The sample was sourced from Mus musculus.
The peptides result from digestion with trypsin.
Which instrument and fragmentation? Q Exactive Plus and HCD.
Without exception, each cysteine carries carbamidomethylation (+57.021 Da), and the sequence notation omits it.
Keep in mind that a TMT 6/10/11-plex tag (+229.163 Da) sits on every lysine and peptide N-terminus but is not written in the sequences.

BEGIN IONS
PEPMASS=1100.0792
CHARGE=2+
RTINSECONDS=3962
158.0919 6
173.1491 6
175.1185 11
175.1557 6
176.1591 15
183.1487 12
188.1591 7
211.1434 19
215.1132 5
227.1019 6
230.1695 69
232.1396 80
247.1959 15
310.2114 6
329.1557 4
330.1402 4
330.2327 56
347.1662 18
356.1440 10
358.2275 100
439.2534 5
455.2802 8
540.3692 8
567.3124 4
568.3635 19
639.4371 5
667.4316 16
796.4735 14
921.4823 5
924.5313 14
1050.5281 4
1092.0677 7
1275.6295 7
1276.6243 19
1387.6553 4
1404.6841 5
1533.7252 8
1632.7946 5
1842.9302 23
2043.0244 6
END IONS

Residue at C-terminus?
The residue is arginine (R).

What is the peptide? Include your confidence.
{"QPLVEQPEEYALQVNGR": "99%"}

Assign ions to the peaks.
mz,ion
158.0919,y1-NH3
175.1185,y1
183.1487,internal PL-CO
211.1434,internal PL
215.1132,y2-NH3
227.1019,internal PE
230.1695,whole tag
232.1396,y2
310.2114,internal PLV
329.1557,y3-NH3
330.2327,a1
356.1440,internal PEE
358.2275,b1
439.2534,internal PLVE
455.2802,b2
540.3692,a3
567.3124,internal PLVEQ
568.3635,b3
639.4371,a4
667.4316,b4
796.4735,b5
924.5313,b6
1275.6295,y11

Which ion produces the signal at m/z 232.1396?
m/z: 232.1396 | Ion: y2 | Description: the last 2 residues (GR), charge 1+

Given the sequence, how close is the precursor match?
The m/z should be 1100.0840 in theory, so the error is -4.4 ppm.